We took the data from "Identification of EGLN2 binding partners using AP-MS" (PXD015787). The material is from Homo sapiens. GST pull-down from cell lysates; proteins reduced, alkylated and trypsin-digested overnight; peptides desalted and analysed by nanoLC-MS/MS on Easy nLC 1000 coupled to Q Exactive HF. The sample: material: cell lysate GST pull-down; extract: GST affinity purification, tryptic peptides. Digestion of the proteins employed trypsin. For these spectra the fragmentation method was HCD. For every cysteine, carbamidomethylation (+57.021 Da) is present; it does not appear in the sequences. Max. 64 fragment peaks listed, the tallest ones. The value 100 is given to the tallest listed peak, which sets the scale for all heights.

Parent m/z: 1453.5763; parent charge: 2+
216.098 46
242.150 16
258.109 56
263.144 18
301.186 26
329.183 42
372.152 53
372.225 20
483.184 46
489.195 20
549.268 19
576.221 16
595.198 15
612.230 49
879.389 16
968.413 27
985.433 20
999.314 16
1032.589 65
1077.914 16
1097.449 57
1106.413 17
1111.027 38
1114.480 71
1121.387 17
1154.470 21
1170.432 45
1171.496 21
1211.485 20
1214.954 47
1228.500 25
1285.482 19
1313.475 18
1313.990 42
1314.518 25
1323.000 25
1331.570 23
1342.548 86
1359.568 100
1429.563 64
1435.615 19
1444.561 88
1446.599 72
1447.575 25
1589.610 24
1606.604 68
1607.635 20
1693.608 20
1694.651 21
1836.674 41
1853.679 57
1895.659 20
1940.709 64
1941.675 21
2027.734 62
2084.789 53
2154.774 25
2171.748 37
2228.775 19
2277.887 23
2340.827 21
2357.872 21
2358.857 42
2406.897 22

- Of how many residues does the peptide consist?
  A total of 28 residues.

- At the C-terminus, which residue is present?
  That is methionine (M).

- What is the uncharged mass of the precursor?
  The m/z less the proton mass (1.00728), all multiplied by 2, is 2905.138 Da.

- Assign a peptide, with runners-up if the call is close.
  * QENQEAEREGGMSCSCSSGSGEASAGLM (prob. 0.90)

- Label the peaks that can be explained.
  * 1359.568 = b12
* 1444.561 = precursor-H2O++
* 1342.548 = b12-NH3
* 1446.599 = b13
* 1114.480 = b9
* 1606.604 = b14
* 1429.563 = b13-NH3
* 1940.709 = b17
* 2027.734 = b18
* 1097.449 = b9-NH3
* 1853.679 = b16
* 258.109 = b2
* 372.152 = b3
* 2084.789 = b19
* 612.230 = b5-NH3
* 1214.954 = b23++
* 216.098 = internal SAG
* 483.184 = b4-NH3
* 1170.432 = b22-H2O++
* 329.183 = internal SAGL
* 1313.990 = b26-NH3++
* 2358.857 = b22 iso1
* 1836.674 = b16-NH3
* 968.413 = b8-NH3
* 2154.774 = b20-NH3
* 1228.500 = b11
* 1589.610 = b14-NH3
* 1331.570 = a12
* 2277.887 = y23
* 2406.897 = y24
* 1171.496 = b10
* 2357.872 = b22
* 2340.827 = b22-NH3
* 1154.470 = b10-NH3
* 985.433 = b8
* 1211.485 = b11-NH3
* 1285.482 = b25-NH3++
* 549.268 = y6
* 1313.475 = b26-H2O++
* 263.144 = y2
* 1106.413 = b21-NH3++
* 242.150 = internal AGL
* 879.389 = y10

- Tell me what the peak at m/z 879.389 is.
  What appears at m/z 879.389 is y10, namely the last 10 residues (GSGEASAGLM), charge 1+.

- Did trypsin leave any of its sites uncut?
  Cleavage was missed after R8, for a total of 1.

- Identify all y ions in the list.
  y2, y6, y10, y23 and y24.

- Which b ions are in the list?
  b2, b3, b8, b9, b10, b11, b12, b13, b14, b16, b17, b18, b19, b22 and b23.